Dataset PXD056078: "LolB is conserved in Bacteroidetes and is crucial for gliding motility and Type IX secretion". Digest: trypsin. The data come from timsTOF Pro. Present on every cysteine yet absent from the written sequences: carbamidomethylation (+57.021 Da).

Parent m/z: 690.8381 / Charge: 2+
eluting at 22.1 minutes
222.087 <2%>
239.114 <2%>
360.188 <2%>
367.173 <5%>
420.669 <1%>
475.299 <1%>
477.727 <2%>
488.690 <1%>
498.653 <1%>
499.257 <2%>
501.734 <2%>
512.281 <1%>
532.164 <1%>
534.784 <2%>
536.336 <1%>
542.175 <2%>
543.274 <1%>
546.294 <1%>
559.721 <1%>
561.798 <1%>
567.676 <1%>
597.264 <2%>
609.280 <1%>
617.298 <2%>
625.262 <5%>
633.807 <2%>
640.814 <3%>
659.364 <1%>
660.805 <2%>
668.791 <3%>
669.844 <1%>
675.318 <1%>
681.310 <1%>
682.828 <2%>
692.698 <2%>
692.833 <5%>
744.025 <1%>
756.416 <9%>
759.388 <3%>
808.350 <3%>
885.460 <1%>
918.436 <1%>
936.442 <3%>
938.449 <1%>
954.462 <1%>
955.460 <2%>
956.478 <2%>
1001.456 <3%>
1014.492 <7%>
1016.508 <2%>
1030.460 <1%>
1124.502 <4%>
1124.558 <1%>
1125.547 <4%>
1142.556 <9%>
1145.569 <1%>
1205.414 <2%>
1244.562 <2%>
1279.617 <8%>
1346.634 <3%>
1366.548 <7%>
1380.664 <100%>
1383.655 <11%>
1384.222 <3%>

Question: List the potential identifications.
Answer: THQEEPWINAR
Chance of being right: 0.99

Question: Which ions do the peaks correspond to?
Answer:
b2+ 239.11
b3+ 367.17
a5+ 597.26
b5+ 625.26
y5+ 659.36
y6+ 756.42
y7+ 885.46
y8+ 1014.49
y9-H2O+ 1124.56
y9+ 1142.56
y10+ 1279.62
precursor+ 1380.66

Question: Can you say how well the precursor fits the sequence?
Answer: The theoretical m/z is 690.8364, which gives an error of +2.5 ppm.

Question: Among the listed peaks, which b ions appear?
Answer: b2, b3 and b5.